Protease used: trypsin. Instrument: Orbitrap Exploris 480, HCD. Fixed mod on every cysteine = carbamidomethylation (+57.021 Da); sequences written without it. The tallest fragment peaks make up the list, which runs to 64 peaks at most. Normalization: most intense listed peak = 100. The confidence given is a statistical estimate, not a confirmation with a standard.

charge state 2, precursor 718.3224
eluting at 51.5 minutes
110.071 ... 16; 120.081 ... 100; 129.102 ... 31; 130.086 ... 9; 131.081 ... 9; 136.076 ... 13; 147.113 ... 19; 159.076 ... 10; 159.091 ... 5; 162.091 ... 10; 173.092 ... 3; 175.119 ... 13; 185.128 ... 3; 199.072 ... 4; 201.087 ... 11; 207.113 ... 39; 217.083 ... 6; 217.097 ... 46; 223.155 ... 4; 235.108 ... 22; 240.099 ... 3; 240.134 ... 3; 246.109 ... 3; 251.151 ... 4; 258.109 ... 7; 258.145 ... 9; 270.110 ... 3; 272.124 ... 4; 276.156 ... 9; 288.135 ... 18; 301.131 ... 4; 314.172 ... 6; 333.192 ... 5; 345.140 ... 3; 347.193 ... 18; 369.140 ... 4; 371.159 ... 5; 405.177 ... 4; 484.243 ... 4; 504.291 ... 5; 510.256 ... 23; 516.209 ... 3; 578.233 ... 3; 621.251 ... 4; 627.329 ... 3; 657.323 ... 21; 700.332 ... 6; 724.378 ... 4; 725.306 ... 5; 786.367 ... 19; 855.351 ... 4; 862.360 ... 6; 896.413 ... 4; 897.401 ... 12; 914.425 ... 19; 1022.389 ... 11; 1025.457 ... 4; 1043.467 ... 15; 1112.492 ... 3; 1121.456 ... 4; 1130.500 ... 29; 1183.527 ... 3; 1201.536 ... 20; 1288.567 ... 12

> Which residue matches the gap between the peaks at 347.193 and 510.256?
A difference of 163.063 is observed; it matches tyrosine (Y), residue mass 163.063.

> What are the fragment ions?
120.081 = Imm-F | 129.102 = y1-H2O | 130.086 = y1-NH3 | 131.081 = int SA-CO | 136.076 = Imm-Y | 147.113 = y1 | 159.076 = int SA | 173.092 = int AE-CO | 199.072 = int SE-H2O | 201.087 = int AE | 207.113 = a2 | 217.083 = int SE | 217.097 = b2-H2O | 235.108 = b2 | 240.099 = int EQ-H2O | 246.109 = int SAS | 258.109 = int EQ | 258.145 = y2-H2O | 276.156 = y2 | 288.135 = b3-H2O | 345.140 = int SEQ | 347.193 = y3 | 405.177 = int QEF | 510.256 = y4 | 657.323 = y5 | 786.367 = y6 | 896.413 = y7-H2O | 897.401 = y7-NH3 | 914.425 = y7 | 1025.457 = y8-H2O | 1043.467 = y8 | 1112.492 = y9-H2O | 1130.500 = y9 | 1183.527 = y10-H2O | 1201.536 = y10 | 1288.567 = y11

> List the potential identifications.
FSASEQEFYAEK
Match confidence: 0.99

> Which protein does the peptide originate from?
Zinc-binding protein (GQ588_13545, A0A857DJQ1), residues 18 to 29.

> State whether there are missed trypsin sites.
It has none.

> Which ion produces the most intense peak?
m/z 120.081: Imm-F, the immonium ion of phenylalanine.

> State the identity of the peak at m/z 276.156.
The ion y2 gives the peak at m/z 276.156; it corresponds to the last 2 residues (EK), charge 1+.